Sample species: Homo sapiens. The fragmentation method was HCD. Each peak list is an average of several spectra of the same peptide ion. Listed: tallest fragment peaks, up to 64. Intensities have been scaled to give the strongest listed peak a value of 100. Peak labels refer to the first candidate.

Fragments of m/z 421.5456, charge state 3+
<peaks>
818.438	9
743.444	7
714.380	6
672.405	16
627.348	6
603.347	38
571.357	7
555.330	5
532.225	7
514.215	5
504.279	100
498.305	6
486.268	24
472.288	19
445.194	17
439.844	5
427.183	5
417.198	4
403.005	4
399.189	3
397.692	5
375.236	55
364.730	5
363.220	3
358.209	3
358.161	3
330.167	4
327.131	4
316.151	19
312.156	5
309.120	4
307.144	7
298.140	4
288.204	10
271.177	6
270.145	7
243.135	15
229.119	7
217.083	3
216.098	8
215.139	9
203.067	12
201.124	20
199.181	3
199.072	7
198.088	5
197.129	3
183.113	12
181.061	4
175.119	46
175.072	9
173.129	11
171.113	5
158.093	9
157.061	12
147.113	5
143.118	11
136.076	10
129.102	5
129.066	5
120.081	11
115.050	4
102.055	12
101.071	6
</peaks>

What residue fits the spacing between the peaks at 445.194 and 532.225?
Between the peaks lies a gap of 87.031, matching serine (S), for which the residue mass is 87.032.

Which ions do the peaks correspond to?
y1 (175.119); y2 (288.204); y3 (375.236); y4 (504.279); y5 (603.347); y7 (818.438); b2 (203.067); b3 (316.151); b4 (445.194); b5 (532.225); y1-17 (158.093); y2-17 (271.177); y3-17 (358.209); y4-18 (486.268); y6-17 (714.380); b3-18 (298.140); b4-18 (427.183); b5-18 (514.215); a2 (175.072); a4 (417.198); int. SL-28 (173.129); int. SL-18 (183.113); int. SQ-18 (198.088); int. ES-18 (199.072); int. SL (201.124); int. LE-28 (215.139); int. SQ (216.098); int. ES (217.083); int. DL (229.119); int. LE (243.135); int. LES-18 (312.156); int. LES (330.167); int. DLE (358.161); immonium Q (101.071); immonium E (102.055)

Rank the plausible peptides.
SDLESQVESLR
Probability correct: 99%

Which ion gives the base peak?
Ion y4 is the peak at m/z 504.279: the last 4 residues (ESLR), charge 1+.

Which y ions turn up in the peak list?
y1, y2, y3, y4, y5 and y7.